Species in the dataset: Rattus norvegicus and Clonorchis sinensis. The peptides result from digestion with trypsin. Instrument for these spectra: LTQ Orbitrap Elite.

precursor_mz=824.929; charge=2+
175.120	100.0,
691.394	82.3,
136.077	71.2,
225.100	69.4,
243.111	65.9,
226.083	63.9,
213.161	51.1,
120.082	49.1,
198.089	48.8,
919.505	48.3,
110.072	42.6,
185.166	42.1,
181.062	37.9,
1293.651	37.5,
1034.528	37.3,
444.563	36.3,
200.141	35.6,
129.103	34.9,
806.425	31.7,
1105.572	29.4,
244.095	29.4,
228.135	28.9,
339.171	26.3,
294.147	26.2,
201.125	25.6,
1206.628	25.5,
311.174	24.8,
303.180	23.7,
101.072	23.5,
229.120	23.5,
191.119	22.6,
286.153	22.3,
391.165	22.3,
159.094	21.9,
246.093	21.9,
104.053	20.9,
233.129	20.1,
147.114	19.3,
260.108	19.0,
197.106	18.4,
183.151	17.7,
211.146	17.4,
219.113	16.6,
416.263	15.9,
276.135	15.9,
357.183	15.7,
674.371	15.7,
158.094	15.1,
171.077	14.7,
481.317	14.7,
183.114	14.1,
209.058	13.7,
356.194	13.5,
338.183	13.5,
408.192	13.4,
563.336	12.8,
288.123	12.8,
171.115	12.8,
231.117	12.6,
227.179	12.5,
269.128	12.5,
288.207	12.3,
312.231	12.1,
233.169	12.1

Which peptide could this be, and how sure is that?
1) QNLSTADIDQFLQR, probability 0.99

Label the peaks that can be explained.
101.07 a1; 120.08 Imm-F; 158.09 y1-NH3; 175.12 y1; 183.11 internal LS-H2O; 200.14 internal NL-CO; 201.13 internal LS; 225.10 b2-H2O; 226.08 b2-NH3; 228.14 internal NL; 229.12 internal DI; 243.11 b2; 244.10 internal DQ; 276.14 internal QF; 286.15 y2-NH3; 288.12 internal TAD; 303.18 y2; 338.18 b3-H2O; 339.17 b3-NH3; 356.19 b3; 391.17 internal DQF; 416.26 y3; 563.34 y4; 674.37 y5-NH3; 691.39 y5; 806.43 y6; 919.51 y7; 1034.53 y8; 1105.57 y9; 1206.63 y10; 1293.65 y11